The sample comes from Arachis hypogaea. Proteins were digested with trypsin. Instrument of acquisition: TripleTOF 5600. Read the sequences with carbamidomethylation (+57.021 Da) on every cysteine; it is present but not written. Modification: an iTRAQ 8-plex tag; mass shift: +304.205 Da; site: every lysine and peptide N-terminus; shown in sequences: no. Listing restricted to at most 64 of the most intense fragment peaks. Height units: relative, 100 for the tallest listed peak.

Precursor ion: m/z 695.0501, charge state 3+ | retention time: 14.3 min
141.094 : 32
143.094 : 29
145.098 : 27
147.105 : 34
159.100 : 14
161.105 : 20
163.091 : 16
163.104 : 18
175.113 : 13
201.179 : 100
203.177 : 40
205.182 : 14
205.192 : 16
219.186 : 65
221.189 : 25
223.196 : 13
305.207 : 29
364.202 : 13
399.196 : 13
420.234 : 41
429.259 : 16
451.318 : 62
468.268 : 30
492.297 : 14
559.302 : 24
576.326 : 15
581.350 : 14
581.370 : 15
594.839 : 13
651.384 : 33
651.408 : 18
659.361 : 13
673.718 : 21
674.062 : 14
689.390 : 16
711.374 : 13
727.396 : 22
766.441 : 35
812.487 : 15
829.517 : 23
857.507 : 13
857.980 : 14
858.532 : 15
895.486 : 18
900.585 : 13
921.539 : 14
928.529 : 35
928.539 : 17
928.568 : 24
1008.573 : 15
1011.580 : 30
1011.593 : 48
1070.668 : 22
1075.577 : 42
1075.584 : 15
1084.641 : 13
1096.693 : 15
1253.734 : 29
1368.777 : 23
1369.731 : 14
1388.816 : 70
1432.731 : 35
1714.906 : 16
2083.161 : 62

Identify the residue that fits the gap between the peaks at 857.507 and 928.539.
Difference 71.032, in line with alanine (A) (residue mass 71.037).

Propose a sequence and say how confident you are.
DRPALAM[+15.9949]IEDAEK
Est. probability: 99%
Lower-ranked matches: none

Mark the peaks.
451.318: y1, 420.234: b1, 1432.731: b10, 1011.580: b7-CH4SO, 829.517: a5, 727.396: b4-NH3, 673.718: parent-CH4SO 3+, 651.408: y3, 928.539: b6, 429.259: b5 2+, 1075.584: b7, 364.202: b4-NH3 2+, 659.361: b9 2+, 594.839: b8 2+, 857.507: b5

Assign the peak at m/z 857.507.
m/z 857.507 is b5: the first 5 residues (DRPAL), charge 1+.

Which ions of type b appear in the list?
b1, b5, b6, b7, b8, b9 and b10.